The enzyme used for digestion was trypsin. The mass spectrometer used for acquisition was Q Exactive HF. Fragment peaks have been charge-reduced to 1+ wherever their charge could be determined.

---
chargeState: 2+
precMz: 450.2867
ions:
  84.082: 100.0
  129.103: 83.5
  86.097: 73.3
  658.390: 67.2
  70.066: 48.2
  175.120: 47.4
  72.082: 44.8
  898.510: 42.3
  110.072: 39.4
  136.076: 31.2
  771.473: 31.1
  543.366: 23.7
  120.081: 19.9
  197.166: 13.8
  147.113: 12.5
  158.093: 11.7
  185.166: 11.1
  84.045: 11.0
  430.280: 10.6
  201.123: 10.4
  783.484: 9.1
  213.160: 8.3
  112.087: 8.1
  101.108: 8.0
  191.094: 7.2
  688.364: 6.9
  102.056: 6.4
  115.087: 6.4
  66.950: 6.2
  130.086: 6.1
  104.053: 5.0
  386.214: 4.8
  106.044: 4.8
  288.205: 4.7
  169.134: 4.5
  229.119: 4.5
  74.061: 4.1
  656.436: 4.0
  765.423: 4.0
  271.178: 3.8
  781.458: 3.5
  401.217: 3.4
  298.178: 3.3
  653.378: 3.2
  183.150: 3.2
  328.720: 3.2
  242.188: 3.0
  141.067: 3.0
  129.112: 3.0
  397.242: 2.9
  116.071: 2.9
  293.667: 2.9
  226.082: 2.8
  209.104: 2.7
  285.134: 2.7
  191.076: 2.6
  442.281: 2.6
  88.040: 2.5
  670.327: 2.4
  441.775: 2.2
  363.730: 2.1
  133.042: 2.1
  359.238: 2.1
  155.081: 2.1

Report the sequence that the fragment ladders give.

Charge 2+ and m/z 450.2867 put the neutral mass of the precursor at 898.559 Da.

y ladder (C-terminus first), start = water + proton (19.018):
y1 175.120: +156.102 = R
y2 288.205: +113.085 = L/I
y3 359.238: +71.033 = A
y4 430.280: +71.042 = A
y5 543.366: +113.086 = L/I
y6 658.390: +115.024 = D
y7 771.473: +113.083 = L/I
Intact peptide (MH+) less the final y ion: 128.09 = K

With a calculated mass of 898.560 Da, KIDLAAIR is the matched peptide. The mass differences alone cannot distinguish L from I.

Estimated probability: 0.99
Assignments: 175.120 y1; 288.205 y2; 359.238 y3; 430.280 y4; 543.366 y5; 658.390 y6; 771.473 y7; 242.188 b2; 158.093 y1-NH3; 271.178 y2-NH3; 298.178 b6-NH3(2+); 101.108 a1; 441.775 precursor-NH3(2+); 84.082 K-NH3 immonium; 86.097 L/I immonium; 88.040 D immonium; 112.087 R-NH3 immonium